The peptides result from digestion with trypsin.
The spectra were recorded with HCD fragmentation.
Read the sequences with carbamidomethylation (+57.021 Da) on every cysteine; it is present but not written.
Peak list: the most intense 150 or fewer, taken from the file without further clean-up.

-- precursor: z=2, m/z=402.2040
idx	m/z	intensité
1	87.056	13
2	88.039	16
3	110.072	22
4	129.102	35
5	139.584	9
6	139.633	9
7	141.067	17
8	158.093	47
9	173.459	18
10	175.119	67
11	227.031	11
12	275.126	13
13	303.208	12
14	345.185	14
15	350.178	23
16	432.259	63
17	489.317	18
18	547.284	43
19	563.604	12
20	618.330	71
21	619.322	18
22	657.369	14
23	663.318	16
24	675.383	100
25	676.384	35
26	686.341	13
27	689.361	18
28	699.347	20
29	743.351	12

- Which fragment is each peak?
  175.119 → y1 +R
432.259 → y3 +KE
547.284 → y4 +D
618.330 → y5 +A
689.361 → y6 +A
345.185 → y6 2+
87.056 → a1
158.093 → a2
88.039 → Imm-D

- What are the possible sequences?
  NAADKER
P(correct): 98%
Other possibilities: none

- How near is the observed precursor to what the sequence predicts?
  The theoretical value, m/z 402.2039, yields a relative error of +0.1 ppm.

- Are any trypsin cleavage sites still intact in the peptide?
  After K5; 1 in total.